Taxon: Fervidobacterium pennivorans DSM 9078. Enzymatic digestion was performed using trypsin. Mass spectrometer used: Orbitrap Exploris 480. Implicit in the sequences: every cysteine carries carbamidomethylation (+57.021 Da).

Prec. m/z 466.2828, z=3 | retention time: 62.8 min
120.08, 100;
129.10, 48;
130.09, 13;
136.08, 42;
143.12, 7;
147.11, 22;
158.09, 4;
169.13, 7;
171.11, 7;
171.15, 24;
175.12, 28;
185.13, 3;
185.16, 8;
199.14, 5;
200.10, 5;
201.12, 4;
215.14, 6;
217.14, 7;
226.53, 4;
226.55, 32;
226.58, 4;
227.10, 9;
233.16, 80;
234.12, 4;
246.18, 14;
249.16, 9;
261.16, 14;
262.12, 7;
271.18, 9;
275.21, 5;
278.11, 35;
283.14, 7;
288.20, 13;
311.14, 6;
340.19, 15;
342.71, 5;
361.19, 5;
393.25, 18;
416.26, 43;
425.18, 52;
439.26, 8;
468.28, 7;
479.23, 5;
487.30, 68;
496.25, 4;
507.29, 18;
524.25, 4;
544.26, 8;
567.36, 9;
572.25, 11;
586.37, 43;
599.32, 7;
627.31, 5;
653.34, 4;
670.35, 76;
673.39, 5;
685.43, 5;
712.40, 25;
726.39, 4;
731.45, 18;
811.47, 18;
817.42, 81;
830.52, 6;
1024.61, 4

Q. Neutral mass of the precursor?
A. Subtract 1.00728 from the m/z and multiply the result by 3: 1395.827 Da.

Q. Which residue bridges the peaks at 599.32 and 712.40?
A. The step is 113.08; leucine or isoleucine (L/I) has residue mass 113.08 and matches it.

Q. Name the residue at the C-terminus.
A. Arginine, symbol R.

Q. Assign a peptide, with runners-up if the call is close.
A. LMKPELVVAGALR [99%]

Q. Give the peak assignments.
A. 487.30 [y5]; 586.37 [y6]; 416.26 [y4]; 175.12 [y1]; 712.40 [b6]; 811.47 [b7]; 340.19 [PEL internal]; 288.20 [y2]; 271.18 [y2-NH3]; 439.26 [PELV internal]; 217.14 [a2]; 468.28 [KPEL internal]; 599.32 [b5]; 685.43 [y7]; 200.10 [AGA internal]; 1024.61 [y10]; 158.09 [y1-NH3]
Further peaks fit a co-eluting peptide: IFYNFVK (2+), giving 147.11 [y1]; 246.18 [y2]; 261.16 [b2]; 393.25 [y3]; 507.29 [y4]; 670.35 [y5]; 817.42 [y6]